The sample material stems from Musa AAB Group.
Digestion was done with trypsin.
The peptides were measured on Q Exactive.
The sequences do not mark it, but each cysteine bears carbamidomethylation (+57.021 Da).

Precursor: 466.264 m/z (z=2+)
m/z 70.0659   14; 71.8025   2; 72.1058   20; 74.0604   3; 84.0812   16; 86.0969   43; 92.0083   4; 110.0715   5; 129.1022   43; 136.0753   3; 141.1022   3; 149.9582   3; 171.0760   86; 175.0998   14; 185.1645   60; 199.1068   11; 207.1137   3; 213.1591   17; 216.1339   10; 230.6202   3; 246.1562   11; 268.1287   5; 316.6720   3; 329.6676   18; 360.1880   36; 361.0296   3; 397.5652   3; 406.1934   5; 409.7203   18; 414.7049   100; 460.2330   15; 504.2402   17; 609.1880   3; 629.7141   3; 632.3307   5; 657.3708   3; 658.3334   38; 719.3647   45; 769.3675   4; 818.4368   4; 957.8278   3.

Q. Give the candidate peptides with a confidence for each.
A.
  LVSKEEAR (confidence 0.99)

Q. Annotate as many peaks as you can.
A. 246.1562 y2+ +AR; 504.2402 y4+ +EE; 632.3307 y5+ +K; 316.6720 y5++; 719.3647 y6+ +S; 360.1880 y6++; 818.4368 y7+ +V; 409.7203 y7++; 213.1591 b2+ +LV; 185.1645 a2+; 84.0812 imm K-NH3; 86.0969 imm L/I

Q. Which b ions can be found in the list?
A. b2.

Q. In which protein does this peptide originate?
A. chitinase (GSMUA_94050.1, A0A804KDL2, Musa acuminata), residues 115 to 122; the same sequence is also encoded elsewhere (other genes: 1).

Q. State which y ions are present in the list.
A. y2, y4, y5, y6 and y7.

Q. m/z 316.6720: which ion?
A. Peak m/z 316.6720 -> y5++: the last 5 residues (KEEAR), charge 2+.